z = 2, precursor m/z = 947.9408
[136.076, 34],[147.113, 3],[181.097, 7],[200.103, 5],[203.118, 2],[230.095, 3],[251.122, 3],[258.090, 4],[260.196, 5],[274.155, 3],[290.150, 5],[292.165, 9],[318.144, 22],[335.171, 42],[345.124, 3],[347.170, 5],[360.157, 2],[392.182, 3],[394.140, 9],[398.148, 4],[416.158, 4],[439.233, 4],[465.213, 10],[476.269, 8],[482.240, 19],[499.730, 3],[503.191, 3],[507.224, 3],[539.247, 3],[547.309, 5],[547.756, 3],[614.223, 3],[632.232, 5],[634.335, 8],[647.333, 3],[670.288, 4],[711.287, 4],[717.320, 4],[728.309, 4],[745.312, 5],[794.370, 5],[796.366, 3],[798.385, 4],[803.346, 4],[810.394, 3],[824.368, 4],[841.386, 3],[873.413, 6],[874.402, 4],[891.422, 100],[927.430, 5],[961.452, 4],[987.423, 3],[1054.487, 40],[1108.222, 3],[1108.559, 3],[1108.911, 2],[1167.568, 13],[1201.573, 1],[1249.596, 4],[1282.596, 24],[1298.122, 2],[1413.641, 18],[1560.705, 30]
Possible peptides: {"(+43.01)-YKFMDLYPC(+57.02)SASELK": 0.98}
Elemental formula: C85H127N19O26S2
Theoretical neutral mass: 1893.8641 Da
Mass error: +1.6 ppm
Intensity explained: 81%
Bonds covered: 12 of 14
Protein match: Cleavage stimulation factor subunit 3 (CSTF3, Q12996)
Order not shown by the fragments: Y1-K2, S12-E13
Ion assignments: 136.076 imm(Y); 147.113 y1; 230.095 internal-PC(+57.02)-CO; 258.090 internal-PC(+57.02); 260.196 y2; 318.144 b2-NH3; 335.171 b2; 345.124 internal-PC(+57.02)S; 360.157 internal-MDL; 392.182 internal-DLY; 394.140 internal-FMD; 416.158 internal-PC(+57.02)SA; 465.213 b3-NH3; 476.269 y4; 482.240 b3; 503.191 internal-PC(+57.02)SAS; 507.224 internal-FMDL; 547.309 y5; 632.232 internal-PC(+57.02)SASE; 634.335 y6; 711.287 b5-NH3; 728.309 b5; 745.312 b12-NH3(2+); 794.370 y7; 824.368 b6-NH3; 841.386 b6; 873.413 y8-H2O; 874.402 y8-NH3; 891.422 y8; 987.423 b7-NH3; 1054.487 y9; 1167.568 y10; 1282.596 y11; 1413.641 y12; 1560.705 y13

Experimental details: Organism: Homo sapiens. The sample: strain: LoVo. Digest: trypsin. The peptide ions were fragmented by HCD.